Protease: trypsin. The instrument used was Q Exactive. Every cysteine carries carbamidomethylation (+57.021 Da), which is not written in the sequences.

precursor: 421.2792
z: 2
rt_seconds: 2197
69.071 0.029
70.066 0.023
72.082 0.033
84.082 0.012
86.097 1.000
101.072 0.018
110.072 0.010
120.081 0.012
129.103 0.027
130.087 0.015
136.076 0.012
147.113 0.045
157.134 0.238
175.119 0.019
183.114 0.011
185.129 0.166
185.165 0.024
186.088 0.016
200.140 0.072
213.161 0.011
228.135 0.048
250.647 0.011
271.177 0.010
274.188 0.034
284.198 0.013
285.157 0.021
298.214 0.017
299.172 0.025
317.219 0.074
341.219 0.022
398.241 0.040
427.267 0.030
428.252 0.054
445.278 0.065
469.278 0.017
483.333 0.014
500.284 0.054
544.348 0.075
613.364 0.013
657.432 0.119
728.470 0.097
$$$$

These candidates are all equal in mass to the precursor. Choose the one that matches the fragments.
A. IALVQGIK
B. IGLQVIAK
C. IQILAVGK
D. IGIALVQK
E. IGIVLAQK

Answer: A
Matched b and y ion counts: 8 for A, 3 for B, 2 for C, 3 for D and 3 for E.

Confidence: very strong, 99%
Marked peaks:
72.08,immonium V
84.08,immonium K-NH3
86.10,immonium L/I
101.07,immonium Q
129.10,y1-H2O
130.09,y1-NH3
147.11,y1
157.13,a2
185.13,b2
185.17,int LV-CO
186.09,int QG
200.14,int VQ-CO
213.16,int LV
228.14,int VQ
284.20,int ALV
285.16,int VQG
298.21,b3
299.17,int QGI
317.22,y3
341.22,int LVQ
398.24,int LVQG
427.27,y4-H2O
428.25,y4-NH3
445.28,y4
544.35,y5
657.43,y6
728.47,y7